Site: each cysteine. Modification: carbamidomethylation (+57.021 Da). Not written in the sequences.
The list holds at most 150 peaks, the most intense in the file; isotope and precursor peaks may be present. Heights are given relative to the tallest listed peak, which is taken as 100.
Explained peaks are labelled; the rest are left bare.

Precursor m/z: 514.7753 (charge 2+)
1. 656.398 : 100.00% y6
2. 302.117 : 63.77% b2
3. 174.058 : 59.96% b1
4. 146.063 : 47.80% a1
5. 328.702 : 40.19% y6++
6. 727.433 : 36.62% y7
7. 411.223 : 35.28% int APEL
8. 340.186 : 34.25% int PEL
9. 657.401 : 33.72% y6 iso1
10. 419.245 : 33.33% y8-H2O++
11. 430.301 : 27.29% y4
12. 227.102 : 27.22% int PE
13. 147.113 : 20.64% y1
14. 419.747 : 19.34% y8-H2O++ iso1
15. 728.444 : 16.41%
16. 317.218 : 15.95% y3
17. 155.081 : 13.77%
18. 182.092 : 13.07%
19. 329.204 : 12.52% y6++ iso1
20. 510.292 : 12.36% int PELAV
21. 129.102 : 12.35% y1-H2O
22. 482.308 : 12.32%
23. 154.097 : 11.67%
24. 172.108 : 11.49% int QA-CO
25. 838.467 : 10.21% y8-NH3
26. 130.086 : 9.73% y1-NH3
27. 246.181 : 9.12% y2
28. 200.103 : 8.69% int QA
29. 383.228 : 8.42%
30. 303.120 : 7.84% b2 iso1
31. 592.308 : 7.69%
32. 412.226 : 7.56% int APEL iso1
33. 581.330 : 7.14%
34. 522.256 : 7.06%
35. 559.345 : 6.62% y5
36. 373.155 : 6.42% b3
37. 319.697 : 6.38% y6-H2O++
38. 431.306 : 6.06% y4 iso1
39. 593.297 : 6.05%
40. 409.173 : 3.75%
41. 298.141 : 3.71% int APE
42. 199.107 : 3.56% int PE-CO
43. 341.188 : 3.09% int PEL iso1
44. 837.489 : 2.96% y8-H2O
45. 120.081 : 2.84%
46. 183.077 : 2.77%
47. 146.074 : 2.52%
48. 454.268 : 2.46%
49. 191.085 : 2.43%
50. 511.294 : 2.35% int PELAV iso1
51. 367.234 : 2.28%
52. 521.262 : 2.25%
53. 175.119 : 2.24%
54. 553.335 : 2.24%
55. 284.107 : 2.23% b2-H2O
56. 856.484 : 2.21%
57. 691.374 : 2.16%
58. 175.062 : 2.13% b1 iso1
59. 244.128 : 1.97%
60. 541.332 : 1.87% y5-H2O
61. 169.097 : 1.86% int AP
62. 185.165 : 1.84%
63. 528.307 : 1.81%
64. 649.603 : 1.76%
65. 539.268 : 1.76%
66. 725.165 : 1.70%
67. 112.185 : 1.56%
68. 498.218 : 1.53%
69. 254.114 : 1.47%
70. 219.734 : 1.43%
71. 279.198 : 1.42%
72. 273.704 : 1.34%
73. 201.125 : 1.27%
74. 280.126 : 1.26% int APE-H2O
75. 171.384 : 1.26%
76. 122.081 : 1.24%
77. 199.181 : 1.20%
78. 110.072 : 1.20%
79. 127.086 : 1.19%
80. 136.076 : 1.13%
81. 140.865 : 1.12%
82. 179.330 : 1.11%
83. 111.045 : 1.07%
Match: (+42.01)-MQAPELAVK
Conf.: 0.99
Modifications: acetylation on the N-terminus
Mass error: -1.1 ppm
Bonds covered: 8 of 8
Residues whose order the peaks leave open: none

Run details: Taxonomy: Homo sapiens. Acquired with HCD fragmentation.